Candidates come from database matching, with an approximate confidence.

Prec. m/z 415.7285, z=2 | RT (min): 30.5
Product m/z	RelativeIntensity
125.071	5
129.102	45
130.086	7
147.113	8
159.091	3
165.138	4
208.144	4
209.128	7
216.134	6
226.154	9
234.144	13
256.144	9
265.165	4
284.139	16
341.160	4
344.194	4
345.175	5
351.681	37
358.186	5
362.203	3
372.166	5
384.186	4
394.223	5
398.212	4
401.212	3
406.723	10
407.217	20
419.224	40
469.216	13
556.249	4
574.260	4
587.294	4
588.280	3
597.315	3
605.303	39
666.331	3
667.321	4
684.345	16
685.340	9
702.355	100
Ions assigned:
y1 +K: 147.113
y2 +S: 234.144
y3 +Q: 362.203
y4 +G: 419.224
y5 +W: 605.303
y6 +P: 702.355
y6²⁺: 351.681
b2 +KP: 226.154
b5 +WGQ: 597.315
b6 +S: 684.345
y1-H2O: 129.102
y1-NH3: 130.086
y2-H2O: 216.134
y3-H2O: 344.194
y3-NH3: 345.175
y4-H2O: 401.212
y5-H2O: 587.294
y5-NH3: 588.280
b2-H2O: 208.144
b2-NH3: 209.128
b3-H2O: 394.223
b6-H2O: 666.331
b6-NH3: 667.321
parent-H2O²⁺: 406.723
parent-NH3²⁺: 407.217
PW-CO internal: 256.144
PW internal: 284.139
PWG internal: 341.160
WGQ internal: 372.166
PWGQ internal: 469.216
PWGQS internal: 556.249
imm W: 159.091
Hits:
* KPWGQSK, 0.99
Chemical formula: C38H59N11O10
Error: -2.6 ppm
Share of listed intensity explained: 92%
Bond coverage: 6 of 6
From protein: Nucleolar and spindle-associated protein 1 (NUSAP1, Q9BXS6)
Residues: 378-384

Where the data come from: The sample material stems from Homo sapiens. Ion dissociation was performed by HCD.